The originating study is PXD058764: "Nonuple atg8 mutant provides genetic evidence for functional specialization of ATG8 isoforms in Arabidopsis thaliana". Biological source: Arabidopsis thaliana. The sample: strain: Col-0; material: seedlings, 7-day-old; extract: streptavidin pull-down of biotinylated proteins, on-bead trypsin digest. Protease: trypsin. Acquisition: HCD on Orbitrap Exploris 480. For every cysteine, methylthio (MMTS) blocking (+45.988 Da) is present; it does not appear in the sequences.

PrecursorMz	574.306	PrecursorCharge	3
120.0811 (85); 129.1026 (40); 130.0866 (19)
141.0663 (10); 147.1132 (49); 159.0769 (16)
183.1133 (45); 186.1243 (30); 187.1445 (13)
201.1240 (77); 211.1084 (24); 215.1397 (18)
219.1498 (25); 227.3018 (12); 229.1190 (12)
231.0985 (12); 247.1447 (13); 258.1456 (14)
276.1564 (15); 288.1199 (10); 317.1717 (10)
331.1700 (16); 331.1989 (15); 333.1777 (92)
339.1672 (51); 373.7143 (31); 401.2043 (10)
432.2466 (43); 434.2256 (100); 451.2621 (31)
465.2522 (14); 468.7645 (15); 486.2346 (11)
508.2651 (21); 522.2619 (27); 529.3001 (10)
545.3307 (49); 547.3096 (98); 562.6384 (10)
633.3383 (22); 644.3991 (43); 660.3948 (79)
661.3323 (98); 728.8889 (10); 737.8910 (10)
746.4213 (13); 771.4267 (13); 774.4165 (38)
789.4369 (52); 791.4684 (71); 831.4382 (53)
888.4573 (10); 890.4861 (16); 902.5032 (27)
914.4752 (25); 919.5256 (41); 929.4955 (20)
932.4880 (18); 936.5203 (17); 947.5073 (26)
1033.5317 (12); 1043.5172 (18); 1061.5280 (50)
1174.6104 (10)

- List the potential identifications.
  * FVREELGTELLTGEK | 0.99

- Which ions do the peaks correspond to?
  [(434.23, "y4"), (661.33, "b5"), (547.31, "y5"), (333.18, "y3"), (120.08, "Imm-F"), (660.39, "y6"), (831.44, "b7"), (789.44, "y7"), (1061.53, "b9"), (147.11, "y1"), (129.10, "y1-H2O"), (774.42, "b6"), (522.26, "b9-H2O++"), (947.51, "y9"), (219.15, "a2"), (914.48, "b8-H2O"), (633.34, "a5"), (929.50, "y9-H2O"), (130.09, "y1-NH3"), (215.14, "int. LT"), (932.49, "b8"), (1043.52, "b9-H2O"), (890.49, "y8"), (331.17, "b5++"), (159.08, "int. GT"), (276.16, "y2"), (465.25, "y9-H2O++"), (258.15, "y2-H2O"), (771.43, "y7-H2O"), (746.42, "a6"), (187.14, "int. LT-CO"), (247.14, "b2"), (231.10, "int. TE"), (1033.53, "a9"), (141.07, "int. GT-H2O"), (288.12, "int. GTE"), (1174.61, "b10"), (728.89, "y13-H2O++"), (529.30, "y5-H2O"), (737.89, "y13++"), (401.20, "int. ELGT")]

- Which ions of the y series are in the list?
  y1, y2, y3, y4, y5, y6, y7, y8, y9 and y13.

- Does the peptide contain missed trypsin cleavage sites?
  The enzyme failed to cut after R3, giving a count of 1.

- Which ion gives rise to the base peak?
  m/z 434.2256: y4, the last 4 residues (TGEK), charge 1+.

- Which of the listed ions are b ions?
  b2, b5, b6, b7, b8, b9 and b10.